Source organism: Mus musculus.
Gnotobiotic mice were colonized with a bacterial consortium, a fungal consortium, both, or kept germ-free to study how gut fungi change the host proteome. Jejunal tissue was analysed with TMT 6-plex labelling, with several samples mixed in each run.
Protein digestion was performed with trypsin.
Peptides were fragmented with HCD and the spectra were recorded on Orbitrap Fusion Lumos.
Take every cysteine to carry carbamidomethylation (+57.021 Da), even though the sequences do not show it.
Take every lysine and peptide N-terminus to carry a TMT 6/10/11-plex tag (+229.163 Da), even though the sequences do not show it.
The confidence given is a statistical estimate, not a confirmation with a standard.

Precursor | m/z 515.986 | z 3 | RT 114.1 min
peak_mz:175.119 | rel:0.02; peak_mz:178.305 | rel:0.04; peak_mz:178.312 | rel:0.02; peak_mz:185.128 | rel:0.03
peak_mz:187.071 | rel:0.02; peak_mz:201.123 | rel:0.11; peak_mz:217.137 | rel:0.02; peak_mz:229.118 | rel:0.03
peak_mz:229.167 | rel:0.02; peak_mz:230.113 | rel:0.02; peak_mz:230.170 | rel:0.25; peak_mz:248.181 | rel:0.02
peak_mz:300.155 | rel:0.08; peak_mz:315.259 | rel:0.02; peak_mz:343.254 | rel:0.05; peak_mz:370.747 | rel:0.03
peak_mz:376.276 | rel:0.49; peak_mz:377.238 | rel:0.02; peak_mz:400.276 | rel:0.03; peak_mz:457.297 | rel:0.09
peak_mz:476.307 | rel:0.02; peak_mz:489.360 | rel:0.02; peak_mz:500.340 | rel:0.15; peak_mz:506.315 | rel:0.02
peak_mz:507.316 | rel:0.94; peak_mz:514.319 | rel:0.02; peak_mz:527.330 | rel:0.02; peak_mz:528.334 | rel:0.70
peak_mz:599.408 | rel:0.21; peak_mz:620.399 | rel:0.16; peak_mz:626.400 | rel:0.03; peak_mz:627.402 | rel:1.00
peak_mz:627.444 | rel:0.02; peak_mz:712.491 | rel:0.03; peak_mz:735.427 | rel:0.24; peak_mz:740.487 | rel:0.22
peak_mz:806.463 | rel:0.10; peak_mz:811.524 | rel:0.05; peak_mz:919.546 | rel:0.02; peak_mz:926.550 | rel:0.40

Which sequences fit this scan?
LGGAVLADIMK (confident)

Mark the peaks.
185.128 is internal LA, 187.071 is internal AD, 201.123 is internal DI-CO, 229.118 is internal DI, 230.170 is tag ion, 300.155 is internal LAD, 315.259 is a1+, 343.254 is b1+, 376.276 is y1+, 400.276 is b2+, 457.297 is b3+, 500.340 is a4+, 507.316 is y2+, 528.334 is b4+, 599.408 is a5+, 620.399 is y3+, 627.402 is b5+, 712.491 is a6+, 735.427 is y4+, 740.487 is b6+, 806.463 is y5+, 811.524 is b7+, 919.546 is y6+, 926.550 is b8+

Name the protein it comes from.
Actin-related protein 2 (Actr2, P61161), residues 356 to 366.

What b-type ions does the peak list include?
b1, b2, b3, b4, b5, b6, b7 and b8.